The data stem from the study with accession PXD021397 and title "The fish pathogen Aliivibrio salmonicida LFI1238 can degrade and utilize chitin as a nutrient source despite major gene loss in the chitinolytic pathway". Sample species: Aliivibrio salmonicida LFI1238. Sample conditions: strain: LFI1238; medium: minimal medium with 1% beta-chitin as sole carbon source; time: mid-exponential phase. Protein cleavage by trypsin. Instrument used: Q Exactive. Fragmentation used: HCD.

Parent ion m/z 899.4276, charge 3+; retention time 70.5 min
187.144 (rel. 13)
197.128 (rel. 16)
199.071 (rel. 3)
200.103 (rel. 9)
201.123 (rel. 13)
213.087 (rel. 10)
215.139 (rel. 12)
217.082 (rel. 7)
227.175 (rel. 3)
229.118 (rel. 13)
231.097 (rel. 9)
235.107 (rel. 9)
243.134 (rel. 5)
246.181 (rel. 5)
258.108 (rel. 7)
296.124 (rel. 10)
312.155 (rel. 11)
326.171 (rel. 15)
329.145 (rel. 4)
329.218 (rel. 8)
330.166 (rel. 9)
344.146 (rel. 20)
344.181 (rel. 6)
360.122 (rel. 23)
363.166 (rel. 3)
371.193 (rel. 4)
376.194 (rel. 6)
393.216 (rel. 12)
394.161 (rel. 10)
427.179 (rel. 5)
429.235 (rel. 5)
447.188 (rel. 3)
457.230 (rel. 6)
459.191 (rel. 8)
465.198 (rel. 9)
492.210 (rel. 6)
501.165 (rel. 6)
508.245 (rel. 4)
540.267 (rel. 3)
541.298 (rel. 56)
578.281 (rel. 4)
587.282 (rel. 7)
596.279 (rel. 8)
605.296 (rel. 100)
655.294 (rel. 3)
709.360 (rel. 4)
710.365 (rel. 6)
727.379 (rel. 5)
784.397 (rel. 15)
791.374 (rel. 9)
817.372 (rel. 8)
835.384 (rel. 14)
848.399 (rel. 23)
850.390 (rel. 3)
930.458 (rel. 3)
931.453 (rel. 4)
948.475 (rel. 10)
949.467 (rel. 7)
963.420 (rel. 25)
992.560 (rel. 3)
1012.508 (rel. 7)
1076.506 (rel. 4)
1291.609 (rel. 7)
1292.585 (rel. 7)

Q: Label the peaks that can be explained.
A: y2 at 246.18 | y3 at 393.22 | y4 at 508.25 | y5 at 605.30 | y6 at 791.37 | y7 at 848.40 | y8 at 963.42 | y9 at 1076.51 | y11 at 1292.59 | y16^2+ at 931.45 | b2 at 215.14 | b3 at 344.18 | b5 at 578.28 | b7 at 835.38 | b8 at 948.48 | b11 at 1291.61 | y3-CH4SO at 329.22 | y3-NH3 at 376.19 | y5-CH4SO at 541.30 | y5-H2O at 587.28 | y6-CH4SO at 727.38 | y7-CH4SO at 784.40 | y9-CH4SO at 1012.51 | b2-H2O at 197.13 | b3-H2O at 326.17 | b7-H2O at 817.37 | b8-H2O at 930.46 | a2 at 187.14 | internal-DT-H2O at 199.07 | internal-AQ at 200.10 | internal-LD-CO at 201.12 | internal-PD at 213.09 | internal-DT at 217.08 | internal-LL at 227.18 | internal-LD at 229.12 | internal-TE at 231.10 | internal-YA at 235.11 | internal-EL at 243.13 | internal-QE at 258.11 | internal-LDT-H2O at 312.16 | internal-AQE at 329.15 | internal-LDT at 330.17 | internal-LDD at 344.15 | internal-PDM[Oxidation] at 360.12 | internal-YAQ at 363.17 | internal-QEL at 371.19 | internal-TEY at 394.16 | internal-LLDD at 457.23 | internal-PDM[Oxidation]V at 459.19 | internal-TEYA at 465.20 | internal-EYAQ at 492.21

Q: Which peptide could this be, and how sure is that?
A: ITEYAQELLDDLDTLDGWPDM[Oxidation]VK
Confidence in the match: 0.99